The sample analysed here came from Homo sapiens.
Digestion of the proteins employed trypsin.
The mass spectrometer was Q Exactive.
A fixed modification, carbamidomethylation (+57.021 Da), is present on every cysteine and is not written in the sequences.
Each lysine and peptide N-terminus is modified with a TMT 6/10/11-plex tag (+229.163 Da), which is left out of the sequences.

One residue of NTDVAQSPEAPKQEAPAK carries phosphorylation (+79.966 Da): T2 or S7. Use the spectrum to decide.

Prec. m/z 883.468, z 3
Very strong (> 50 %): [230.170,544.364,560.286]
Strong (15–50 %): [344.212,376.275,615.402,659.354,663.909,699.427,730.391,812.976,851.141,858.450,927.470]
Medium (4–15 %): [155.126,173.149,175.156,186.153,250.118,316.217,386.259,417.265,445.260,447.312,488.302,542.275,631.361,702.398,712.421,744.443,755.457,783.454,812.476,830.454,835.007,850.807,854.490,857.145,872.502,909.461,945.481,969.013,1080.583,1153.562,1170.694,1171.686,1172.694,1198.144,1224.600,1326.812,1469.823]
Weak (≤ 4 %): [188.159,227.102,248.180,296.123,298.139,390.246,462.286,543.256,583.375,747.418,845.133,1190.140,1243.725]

S7 carries the modification: NTDVAQS(ph)PEAPKQEAPAK. The ion evidence from b(3)+ at 560.286, b(4)+ at 659.354 and b(5)+ at 730.391 matches a modified S7 and not a modification on T2.

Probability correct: 99%
Labelled peaks: b(3)+ = 560.29, whole tag = 230.17, y(3)+ = 544.36, y(8)++ = 663.91, b(4)+ = 659.35, b(5)+ = 730.39, b(7)-H3PO4+ = 927.47, y(4)+ = 615.40, y(1)+ = 376.28, parent-H3PO4+++ isotope = 851.14, b(1)+ = 344.21, y(11)++ isotope = 812.98, b(6)+ = 858.45, y(9)++ = 699.43, y(11)++ = 812.48, int. PKQEA = 783.45, y(5)+ = 744.44, int. PKQE = 712.42, y(6)+ = 872.50, b(2)+ = 445.26, y(8)+ = 1326.81, parent-H3PO4+++ = 850.81, b(9)-H3PO4+ = 1153.56, a(1)+ = 316.22, a(4)+ = 631.36, y(2)+ = 447.31, a(2)+ = 417.27, b(10)-H3PO4+ = 1224.60, b(3)-H2O+ = 542.28, a(5)+ = 702.40, y(6)-H2O+ = 854.49, a(6)+ = 830.45, int. PEA = 298.14, b(3)-NH3+ = 543.26, int. PE = 227.10, int. PKQ = 583.38